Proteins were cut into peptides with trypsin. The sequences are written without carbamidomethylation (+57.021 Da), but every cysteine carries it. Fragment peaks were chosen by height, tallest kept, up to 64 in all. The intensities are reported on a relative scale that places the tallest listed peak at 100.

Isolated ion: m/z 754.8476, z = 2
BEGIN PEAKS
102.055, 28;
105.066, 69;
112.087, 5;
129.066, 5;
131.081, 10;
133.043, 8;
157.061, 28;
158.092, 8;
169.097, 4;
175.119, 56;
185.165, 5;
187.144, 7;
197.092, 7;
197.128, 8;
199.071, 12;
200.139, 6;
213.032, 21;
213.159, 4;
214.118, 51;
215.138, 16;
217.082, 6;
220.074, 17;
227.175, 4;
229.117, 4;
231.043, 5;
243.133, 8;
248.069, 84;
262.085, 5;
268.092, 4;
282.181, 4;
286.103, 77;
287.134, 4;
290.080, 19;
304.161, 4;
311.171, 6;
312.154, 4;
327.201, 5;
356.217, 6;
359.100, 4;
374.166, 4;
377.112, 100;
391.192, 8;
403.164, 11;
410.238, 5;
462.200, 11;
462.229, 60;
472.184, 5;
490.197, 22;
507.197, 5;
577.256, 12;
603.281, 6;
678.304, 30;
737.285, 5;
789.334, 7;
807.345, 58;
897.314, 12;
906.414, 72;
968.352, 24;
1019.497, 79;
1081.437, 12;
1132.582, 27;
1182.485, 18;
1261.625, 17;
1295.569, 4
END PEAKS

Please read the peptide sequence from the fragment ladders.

Since the precursor at m/z 754.8476 has charge 2+, its neutral mass is 1507.681 Da.

Starting from water plus a proton (19.018), the y series reads from the C-terminus:
y1 175.119: +156.101 = R
y2 304.161: +129.042 = E
y3 391.192: +87.031 = S
y4 462.229: +71.037 = A
y5 577.256: +115.027 = D
y6 678.304: +101.048 = T
y7 807.345: +129.041 = E
y8 906.414: +99.069 = V
y9 1019.497: +113.083 = L/I
y10 1132.582: +113.085 = L/I
y11 1261.625: +129.043 = E
Intact peptide (MH+) less the final y ion: 247.06 = tentatively C(+57.02) + S, order unknown

b series, N-terminal residue first, counted from a proton (1.007):
b2 248.069: +247.062 = tentatively C(+57.02) + S, order unknown
b3 377.112: +129.043 = E
b4 490.197: +113.085 = L/I
b5 603.281: +113.084 = L/I

That gives <gap 247.062>ELLVETDASER; these steps do not settle the rest. Any L could be I.

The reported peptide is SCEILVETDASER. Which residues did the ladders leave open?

SC(cam) accounts for the 247.062 gap (calc. 247.063).
Peptide mass: 1507.682 Da (calculated).

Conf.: very high
Ions assigned: 377.112 [b3]; 248.069 [b2]; 1019.497 [y9]; 906.414 [y8]; 462.229 [y4]; 807.345 [y7]; 175.119 [y1]; 678.304 [y6]; 102.055 [Imm-E]; 1132.582 [y10]; 490.197 [b4]; 290.080 [internal-CE]; 220.074 [a2]; 1261.625 [y11]; 215.138 [internal-EI-CO]; 577.256 [y5]; 199.071 [internal-TD-H2O]; 403.164 [internal-CEI]; 462.200 [a4]; 158.092 [y1-NH3]; 243.133 [internal-EI]; 133.043 [Imm-C(cam)]; 391.192 [y3]; 789.334 [y7-H2O]; 603.281 [b5]; 356.217 [internal-EIL]; 217.082 [internal-TD]; 185.165 [internal-LV-CO]; 472.184 [b4-H2O]; 112.087 [Imm-R-NH3]; 262.085 [internal-CE-CO]; 304.161 [y2]; 227.175 [internal-IL]; 359.100 [b3-H2O]; 287.134 [y2-NH3]; 374.166 [y3-NH3]; 213.159 [internal-LV]; 229.117 [internal-VE]